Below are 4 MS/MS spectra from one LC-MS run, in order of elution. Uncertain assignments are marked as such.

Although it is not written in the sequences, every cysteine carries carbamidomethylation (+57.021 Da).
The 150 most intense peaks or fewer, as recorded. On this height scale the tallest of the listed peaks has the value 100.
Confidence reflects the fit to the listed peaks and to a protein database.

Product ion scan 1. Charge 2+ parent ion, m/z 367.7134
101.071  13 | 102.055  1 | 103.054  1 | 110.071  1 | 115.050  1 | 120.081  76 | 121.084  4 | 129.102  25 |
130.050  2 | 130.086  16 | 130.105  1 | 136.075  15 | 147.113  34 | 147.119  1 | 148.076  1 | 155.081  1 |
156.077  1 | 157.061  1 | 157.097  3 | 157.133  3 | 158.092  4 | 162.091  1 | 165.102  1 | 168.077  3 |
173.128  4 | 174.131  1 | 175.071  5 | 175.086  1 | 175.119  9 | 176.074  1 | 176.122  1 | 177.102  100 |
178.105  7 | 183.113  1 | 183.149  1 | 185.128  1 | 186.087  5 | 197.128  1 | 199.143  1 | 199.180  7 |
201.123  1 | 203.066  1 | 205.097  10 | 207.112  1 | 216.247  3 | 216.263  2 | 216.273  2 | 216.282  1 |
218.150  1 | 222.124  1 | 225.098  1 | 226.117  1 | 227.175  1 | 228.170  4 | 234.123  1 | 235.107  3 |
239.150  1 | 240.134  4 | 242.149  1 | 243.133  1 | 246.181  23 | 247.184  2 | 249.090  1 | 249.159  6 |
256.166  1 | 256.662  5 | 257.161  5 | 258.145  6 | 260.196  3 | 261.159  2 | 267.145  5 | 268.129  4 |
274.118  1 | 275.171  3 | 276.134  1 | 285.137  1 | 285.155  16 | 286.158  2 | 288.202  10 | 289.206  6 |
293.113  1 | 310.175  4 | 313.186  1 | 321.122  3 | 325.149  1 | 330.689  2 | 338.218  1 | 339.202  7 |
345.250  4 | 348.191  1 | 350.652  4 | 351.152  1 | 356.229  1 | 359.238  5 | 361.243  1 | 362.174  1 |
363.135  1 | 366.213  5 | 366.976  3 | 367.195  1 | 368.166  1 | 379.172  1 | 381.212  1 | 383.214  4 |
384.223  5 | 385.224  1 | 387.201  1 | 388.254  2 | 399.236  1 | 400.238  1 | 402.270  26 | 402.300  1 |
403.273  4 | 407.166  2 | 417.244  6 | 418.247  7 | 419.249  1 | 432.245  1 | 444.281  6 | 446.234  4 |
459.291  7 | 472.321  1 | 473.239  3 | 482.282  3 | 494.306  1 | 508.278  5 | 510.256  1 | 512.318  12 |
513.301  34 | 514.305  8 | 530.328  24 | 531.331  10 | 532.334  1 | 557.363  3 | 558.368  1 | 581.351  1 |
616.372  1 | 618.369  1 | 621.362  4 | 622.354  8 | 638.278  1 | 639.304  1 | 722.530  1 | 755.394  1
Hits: {"GFQGVVK": 0.95}
Molecular formula: C34H55N9O9; Theoretical neutral mass: 733.4123 Da; Precursor error: -0.0 ppm; Explained intensity: 63%
Peaks accounted for: a2 = 177.102, imm(F) = 120.081, y1 = 147.113, y5-NH3 = 513.301, y4 = 402.270, y1-H2O = 129.102, y5 = 530.328, y2 = 246.181, y1-NH3 = 130.086, internal QGV = 285.155, imm(Q) = 101.071, y5 isotope = 531.331, b2 = 205.097, y5-NH3 isotope = 514.305, a2 isotope = 178.105, y6++ = 339.202, internal QG = 186.087, internal QGVV = 384.223, imm(F) isotope = 121.084, y4 isotope = 403.273, y3 = 345.250, internal QG-CO = 158.092, y2-H2O = 228.170, internal GV = 157.097, y2 isotope = 247.184, internal QGV isotope = 286.158, y6-NH3++ = 330.689, internal FQ = 276.134, y5 2nd isotope = 532.334, internal GVV = 256.166, y1-H2O isotope = 130.105, internal QGVV isotope = 385.224, internal VV = 199.143

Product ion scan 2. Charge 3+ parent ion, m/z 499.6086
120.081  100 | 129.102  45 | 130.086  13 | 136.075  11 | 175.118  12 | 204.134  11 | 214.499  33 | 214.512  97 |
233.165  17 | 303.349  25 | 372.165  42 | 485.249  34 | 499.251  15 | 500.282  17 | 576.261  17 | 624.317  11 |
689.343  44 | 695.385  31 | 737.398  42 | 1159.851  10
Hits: {"YAHLPIILNEEGK": 0.99}
Molecular formula: C69H109N17O20; Theoretical neutral mass: 1495.8035 Da; Precursor error: +0.3 ppm; Explained intensity: 39%
Peaks accounted for: y1-H2O = 129.102, y6 = 689.343, b3 = 372.165, b4 = 485.249, b6 = 695.385, y5 = 576.261, y1-NH3 = 130.086, y2 = 204.134, imm(Y) = 136.075

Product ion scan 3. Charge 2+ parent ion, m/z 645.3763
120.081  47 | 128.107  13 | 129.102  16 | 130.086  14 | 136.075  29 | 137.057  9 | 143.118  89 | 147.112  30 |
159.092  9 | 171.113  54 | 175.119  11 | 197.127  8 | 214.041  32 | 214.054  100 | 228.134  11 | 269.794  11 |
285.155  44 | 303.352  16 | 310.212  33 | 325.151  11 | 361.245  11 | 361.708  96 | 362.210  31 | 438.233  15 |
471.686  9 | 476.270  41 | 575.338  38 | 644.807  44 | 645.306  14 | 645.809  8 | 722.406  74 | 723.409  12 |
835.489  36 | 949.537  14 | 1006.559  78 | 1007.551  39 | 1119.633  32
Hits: unidentified

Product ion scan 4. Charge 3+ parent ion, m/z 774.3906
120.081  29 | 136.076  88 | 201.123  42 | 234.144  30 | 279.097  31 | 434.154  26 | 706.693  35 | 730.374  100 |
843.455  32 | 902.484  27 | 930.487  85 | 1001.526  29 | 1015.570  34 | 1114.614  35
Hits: {"EVYDVTGAGDTVLASLGYYLSK": 0.90}
Molecular formula: C105H161N23O36; Theoretical neutral mass: 2320.1475 Da; Precursor error: +1.1 ppm; Explained intensity: 76%
Peaks accounted for: y6 = 730.374, imm(Y) = 136.076, y8 = 930.487, a2 = 201.123, y10 = 1114.614, y7 = 843.455, internal YD = 279.097, y2 = 234.144, y9 = 1001.526

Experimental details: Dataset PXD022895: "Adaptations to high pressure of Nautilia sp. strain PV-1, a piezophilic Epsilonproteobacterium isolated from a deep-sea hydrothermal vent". Derived from Nautilia sp. PV-1. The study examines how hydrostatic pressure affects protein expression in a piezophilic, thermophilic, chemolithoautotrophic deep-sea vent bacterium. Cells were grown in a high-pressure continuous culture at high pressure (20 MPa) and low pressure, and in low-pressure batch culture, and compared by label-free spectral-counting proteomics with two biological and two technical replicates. Cells lysed in Laemmli buffer with sonication and urea, SDS-PAGE gel bands trypsin-digested, peptides desalted on a precolumn and separated on a 75 µm nano column; label-free spectral counting on Q Exactive HF with nanoelectrospray. Sample conditions: strain: PV-1; material: cells; genome: NZ_CP026530. The sample was digested using trypsin. The instrument in this experiment was Q Exactive HF.